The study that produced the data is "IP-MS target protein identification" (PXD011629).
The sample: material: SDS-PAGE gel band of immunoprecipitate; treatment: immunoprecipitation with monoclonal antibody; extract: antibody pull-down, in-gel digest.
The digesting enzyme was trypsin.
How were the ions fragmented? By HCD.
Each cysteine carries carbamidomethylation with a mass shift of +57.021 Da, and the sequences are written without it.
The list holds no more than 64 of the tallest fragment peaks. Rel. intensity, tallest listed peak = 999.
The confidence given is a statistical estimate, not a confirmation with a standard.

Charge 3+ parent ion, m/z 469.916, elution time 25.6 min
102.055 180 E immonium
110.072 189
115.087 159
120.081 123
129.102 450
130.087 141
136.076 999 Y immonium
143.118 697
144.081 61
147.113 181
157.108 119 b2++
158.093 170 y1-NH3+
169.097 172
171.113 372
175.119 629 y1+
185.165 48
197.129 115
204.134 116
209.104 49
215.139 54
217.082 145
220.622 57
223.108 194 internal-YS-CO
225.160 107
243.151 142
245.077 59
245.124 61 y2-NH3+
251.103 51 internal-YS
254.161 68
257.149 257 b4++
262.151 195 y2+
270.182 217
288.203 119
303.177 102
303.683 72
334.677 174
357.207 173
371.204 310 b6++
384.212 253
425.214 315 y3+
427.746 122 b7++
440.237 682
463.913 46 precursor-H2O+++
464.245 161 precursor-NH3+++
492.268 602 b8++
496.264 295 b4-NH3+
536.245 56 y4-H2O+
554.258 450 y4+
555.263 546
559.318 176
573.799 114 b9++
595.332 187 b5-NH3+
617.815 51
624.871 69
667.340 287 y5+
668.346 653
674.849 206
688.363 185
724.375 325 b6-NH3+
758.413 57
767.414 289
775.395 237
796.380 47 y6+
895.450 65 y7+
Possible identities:
1. RRAEVELEYSR	almost certain, 99%
PTMs: none
Explained intensity: 45%
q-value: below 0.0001
From protein: Rho GTPase-activating protein 4 (ARHGAP4, P98171)
Species: Homo sapiens
Order not fixed by the main ion series: A3-E4